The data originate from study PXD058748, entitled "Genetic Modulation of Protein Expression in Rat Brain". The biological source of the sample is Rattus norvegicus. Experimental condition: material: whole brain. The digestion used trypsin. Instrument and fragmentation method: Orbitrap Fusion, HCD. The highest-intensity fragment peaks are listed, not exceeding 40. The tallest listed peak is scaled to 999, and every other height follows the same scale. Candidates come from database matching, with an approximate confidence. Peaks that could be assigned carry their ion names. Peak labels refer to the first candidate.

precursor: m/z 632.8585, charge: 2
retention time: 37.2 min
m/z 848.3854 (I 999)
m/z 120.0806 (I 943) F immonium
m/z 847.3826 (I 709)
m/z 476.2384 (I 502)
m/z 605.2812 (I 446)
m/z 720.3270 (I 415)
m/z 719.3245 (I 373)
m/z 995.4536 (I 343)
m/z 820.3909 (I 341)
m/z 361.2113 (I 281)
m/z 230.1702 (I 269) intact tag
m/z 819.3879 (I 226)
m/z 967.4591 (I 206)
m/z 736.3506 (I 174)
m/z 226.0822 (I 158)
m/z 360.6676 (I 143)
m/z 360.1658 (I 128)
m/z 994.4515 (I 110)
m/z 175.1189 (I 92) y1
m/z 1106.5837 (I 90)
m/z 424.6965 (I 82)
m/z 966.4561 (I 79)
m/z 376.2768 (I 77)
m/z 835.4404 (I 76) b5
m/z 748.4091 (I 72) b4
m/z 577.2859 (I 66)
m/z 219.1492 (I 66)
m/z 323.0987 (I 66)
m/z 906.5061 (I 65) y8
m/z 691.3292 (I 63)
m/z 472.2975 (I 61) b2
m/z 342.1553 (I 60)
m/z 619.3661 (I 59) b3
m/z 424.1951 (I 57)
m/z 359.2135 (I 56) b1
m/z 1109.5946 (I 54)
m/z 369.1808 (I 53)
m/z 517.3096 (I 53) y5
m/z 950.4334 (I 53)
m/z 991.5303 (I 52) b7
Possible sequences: {"[TMT6plex]-ELFESVGVR": "99%"}
PTMs: a TMT 6/10/11-plex tag on the N-terminus
Theoretical neutral mass: 1263.7026 Da
Precursor mass error: -0.1 ppm
Bond coverage: 7 of 8
Protein match: Sacsin (Sacs, D4A1D3)
Residues: 2394-2402
Taxon: Rattus norvegicus
Observed mass: 1263.702 Da